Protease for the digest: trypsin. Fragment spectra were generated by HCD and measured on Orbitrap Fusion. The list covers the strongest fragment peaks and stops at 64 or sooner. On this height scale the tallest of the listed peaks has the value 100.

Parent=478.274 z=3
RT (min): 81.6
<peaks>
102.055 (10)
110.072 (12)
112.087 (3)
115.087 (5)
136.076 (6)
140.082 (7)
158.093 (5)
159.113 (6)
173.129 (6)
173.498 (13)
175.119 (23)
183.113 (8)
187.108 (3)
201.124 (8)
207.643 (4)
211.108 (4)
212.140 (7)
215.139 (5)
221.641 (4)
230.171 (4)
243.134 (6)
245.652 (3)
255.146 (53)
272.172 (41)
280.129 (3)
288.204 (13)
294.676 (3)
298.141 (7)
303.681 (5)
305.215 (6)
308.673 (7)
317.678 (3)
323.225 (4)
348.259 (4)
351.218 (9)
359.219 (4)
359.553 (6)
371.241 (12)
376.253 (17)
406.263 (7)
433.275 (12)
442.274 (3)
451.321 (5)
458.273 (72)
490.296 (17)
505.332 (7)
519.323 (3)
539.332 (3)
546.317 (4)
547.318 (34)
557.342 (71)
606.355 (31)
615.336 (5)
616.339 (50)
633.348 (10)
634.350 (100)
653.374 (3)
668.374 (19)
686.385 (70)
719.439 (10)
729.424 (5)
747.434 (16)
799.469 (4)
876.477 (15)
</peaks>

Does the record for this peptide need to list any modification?
Yes. To be listed: a TMTpro tag on the N-terminus.

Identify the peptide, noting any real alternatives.
[TMTpro]-AGGGSIEVSVPR (secure, 99%)

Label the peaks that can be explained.
b5	634.350
y4	458.273
y5	557.342
y6	686.385
y2-17	255.146
b5-18	616.339
y2	272.172
b4	547.318
a5	606.355
y1	175.119
y6-18	668.374
b1	376.253
b3	490.296
b6	747.434
b7	876.477
y3	371.241
b2	433.275
immonium E	102.055
a6	719.439
SI internal	201.124
SI-18 internal	183.113
IE internal	243.134
VS-28 internal	159.113
SI-28 internal	173.129
cleaved tag	305.215
y1-17	158.093
b6-18	729.424
IE-28 internal	215.139
y7	799.469
a1	348.259
a4	519.323
y5-18	539.332
VS internal	187.108
immonium R-17	112.087

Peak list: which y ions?
y1, y2, y3, y4, y5, y6 and y7.

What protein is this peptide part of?
Far upstream element (FUSE) binding protein 3 (Fubp3, Q3TIX6), residues 251 to 262.

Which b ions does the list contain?
b1, b2, b3, b4, b5, b6 and b7.